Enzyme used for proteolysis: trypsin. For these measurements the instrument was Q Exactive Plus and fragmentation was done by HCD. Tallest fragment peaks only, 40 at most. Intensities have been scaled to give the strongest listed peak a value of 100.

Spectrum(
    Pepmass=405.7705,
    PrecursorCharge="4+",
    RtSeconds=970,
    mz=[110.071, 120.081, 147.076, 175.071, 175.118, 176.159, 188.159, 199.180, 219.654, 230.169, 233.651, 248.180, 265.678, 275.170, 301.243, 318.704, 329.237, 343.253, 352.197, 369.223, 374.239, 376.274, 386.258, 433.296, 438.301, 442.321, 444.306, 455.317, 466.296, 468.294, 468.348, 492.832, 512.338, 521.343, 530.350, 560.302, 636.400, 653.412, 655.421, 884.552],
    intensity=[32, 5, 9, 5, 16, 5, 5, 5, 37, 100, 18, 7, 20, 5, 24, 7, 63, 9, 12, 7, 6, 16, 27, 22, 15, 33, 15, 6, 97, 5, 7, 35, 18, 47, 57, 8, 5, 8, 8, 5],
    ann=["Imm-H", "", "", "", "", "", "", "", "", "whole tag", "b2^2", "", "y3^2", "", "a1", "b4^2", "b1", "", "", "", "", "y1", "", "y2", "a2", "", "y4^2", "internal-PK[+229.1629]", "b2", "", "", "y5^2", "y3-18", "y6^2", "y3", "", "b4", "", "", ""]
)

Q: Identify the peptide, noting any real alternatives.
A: {"[+229.1629]-VHIGPK[+229.1629]PGK[+229.1629]": 0.90}

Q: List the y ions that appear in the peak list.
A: y1, y2, y3, y4, y5 and y6.

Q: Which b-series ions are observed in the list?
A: b1, b2 and b4.

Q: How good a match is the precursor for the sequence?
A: From the calculated m/z, 405.7696, an error of +2.3 ppm follows.

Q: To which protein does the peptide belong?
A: Arginyl-tRNA--protein transferase 1 (Ate1, Q9Z2A5), residues 190 to 198.